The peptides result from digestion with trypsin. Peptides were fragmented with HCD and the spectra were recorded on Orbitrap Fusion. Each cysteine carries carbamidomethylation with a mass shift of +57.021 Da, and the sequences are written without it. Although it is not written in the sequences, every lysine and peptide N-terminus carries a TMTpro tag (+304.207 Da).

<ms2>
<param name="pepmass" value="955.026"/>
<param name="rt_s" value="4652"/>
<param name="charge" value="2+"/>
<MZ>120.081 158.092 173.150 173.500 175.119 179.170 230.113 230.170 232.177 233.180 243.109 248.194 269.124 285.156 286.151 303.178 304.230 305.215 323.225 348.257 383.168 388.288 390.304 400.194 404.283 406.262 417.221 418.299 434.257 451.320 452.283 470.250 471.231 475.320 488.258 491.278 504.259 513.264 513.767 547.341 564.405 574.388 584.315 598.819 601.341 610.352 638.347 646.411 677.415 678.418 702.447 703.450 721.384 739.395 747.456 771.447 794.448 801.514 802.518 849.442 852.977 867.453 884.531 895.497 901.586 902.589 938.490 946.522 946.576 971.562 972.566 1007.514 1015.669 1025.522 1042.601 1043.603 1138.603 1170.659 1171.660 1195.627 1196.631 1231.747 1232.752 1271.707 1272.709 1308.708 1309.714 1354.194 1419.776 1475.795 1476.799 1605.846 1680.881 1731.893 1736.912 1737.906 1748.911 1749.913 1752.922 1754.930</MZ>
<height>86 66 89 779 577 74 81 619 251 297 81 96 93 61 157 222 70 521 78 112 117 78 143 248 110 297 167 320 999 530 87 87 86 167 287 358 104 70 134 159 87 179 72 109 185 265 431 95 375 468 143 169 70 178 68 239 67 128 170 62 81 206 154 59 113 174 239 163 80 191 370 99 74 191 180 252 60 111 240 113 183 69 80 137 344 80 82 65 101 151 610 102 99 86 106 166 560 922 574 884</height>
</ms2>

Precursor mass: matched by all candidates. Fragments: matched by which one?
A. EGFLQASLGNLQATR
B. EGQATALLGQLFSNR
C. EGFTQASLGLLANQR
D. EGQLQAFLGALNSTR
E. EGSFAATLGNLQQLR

Option C: EGFTQASLGLLANQR.

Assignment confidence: 99%
Fragment assignments: imm F 120.08, y1-NH3 158.09, y1 175.12, y2-NH3 286.15, y2 303.18, cleaved tag 305.22, y3-NH3 400.19, a1 406.26, y3 417.22, b1 434.26, y4-H2O 470.25, y4-NH3 471.23, y4 488.26, b2 491.28, y5-NH3 584.32, y5 601.34, a3 610.35, b3 638.35, b4-H2O 721.38, b4 739.40, y7 771.45, b5-H2O 849.44, b5 867.45, y8 884.53, b6 938.49, p-NH3^2 946.52, y9 971.56, b7-H2O 1007.51, b7 1025.52, y10 1042.60, b8 1138.60, y11 1170.66, b9 1195.63, y12 1271.71, b10 1308.71, b10+i 1309.71, y14 1475.80
Likely co-fragmented peptide: LGVQVVITDPEK (2+), giving y1 451.32, b2 475.32, b3 574.39, y3 677.42, b4 702.45, b5 801.51